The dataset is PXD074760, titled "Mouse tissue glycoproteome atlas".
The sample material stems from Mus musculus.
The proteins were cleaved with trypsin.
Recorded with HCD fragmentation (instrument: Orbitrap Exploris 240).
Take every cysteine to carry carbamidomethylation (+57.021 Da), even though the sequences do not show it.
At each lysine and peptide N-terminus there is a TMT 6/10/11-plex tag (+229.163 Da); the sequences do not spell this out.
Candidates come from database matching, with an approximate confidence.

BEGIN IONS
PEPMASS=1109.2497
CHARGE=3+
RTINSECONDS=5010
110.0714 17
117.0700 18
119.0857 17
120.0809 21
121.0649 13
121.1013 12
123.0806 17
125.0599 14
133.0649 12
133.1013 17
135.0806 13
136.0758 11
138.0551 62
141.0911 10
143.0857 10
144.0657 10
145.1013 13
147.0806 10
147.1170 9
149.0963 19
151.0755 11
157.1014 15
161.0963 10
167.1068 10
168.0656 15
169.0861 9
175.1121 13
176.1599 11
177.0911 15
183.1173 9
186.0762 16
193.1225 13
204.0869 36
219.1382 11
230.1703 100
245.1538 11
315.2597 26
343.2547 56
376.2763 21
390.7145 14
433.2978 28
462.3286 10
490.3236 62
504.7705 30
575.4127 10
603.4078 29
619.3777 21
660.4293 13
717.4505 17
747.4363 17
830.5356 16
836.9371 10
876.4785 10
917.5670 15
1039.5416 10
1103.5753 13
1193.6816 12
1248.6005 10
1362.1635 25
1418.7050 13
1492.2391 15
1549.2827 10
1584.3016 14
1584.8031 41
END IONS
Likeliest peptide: LFIGGLSFETTEESLRNYYEQWGK
Reliability: 0.99
Calculated monoisotopic mass: 3324.7072 Da; Intensity explained: 49%; Cleavages seen: 15 of 23; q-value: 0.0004; Organism: Mus musculus; Precursor neutral mass: 3324.727 Da; Order not fixed by the main ion series: F8-E9, T10-E13, S14-Y18
Fragment annotation: {"376.28": "y1", "433.30": "y2", "619.38": "y3", "747.44": "y4", "876.48": "y5", "1039.54": "y6", "836.94": "y11 2+", "1248.60": "y18 2+", "1362.16": "y21 2+", "1418.71": "y22 2+", "1492.24": "y23 2+", "343.25": "b1", "490.32": "b2", "603.41": "b3", "660.43": "b4", "717.45": "b5", "830.54": "b6", "917.57": "b7", "1193.68": "b9", "315.26": "a1", "462.33": "a2", "575.41": "a3", "1103.58": "p-NH3 3+", "120.08": "F immonium", "136.08": "Y immonium", "230.17": "tag ion"}